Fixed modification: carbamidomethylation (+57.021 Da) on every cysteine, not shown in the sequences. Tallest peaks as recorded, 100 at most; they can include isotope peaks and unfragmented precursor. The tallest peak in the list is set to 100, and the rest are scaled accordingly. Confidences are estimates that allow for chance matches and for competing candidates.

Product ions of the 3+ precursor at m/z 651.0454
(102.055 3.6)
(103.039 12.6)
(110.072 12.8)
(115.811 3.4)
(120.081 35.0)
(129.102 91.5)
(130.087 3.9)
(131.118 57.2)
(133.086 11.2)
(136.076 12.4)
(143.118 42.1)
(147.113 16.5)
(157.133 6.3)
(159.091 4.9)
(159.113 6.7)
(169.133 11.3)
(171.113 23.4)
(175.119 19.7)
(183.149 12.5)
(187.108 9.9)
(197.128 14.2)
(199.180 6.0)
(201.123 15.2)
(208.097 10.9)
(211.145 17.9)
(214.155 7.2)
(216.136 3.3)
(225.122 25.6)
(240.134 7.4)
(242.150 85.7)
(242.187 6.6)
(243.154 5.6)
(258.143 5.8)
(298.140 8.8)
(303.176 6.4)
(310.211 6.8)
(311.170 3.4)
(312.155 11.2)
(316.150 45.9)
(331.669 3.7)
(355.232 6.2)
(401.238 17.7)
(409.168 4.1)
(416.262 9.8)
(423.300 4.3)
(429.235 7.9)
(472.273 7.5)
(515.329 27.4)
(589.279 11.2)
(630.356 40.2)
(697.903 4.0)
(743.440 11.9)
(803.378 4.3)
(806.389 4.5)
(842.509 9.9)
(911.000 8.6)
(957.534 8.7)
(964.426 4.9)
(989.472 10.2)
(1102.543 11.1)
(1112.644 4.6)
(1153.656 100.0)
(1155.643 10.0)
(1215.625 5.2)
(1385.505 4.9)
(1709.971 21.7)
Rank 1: LQLSDIKPVDVLDVLQR, 0.99
Formula: C87H151N23O27
Theoretical neutral mass: 1950.1150 Da
Annotation: y1 175.119, a2 214.155, b2-NH3 225.122, b2 242.150, b2 isotope 243.154, LSD-H2O internal 298.140, y2 303.176, PVD internal 312.155, LSD internal 316.150, b3 355.232, y3 416.262, LSDI internal 429.235, y4 515.329, y5 630.356, y6 743.440, y7 842.509, y16-NH3++ 911.000, y8 957.534, y10 1153.656, y15 1709.971

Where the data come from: Proteins were proteolysed with trypsin. The mass spectrometer was Q Exactive. Fragment peaks have been charge-reduced to 1+ wherever their charge could be determined.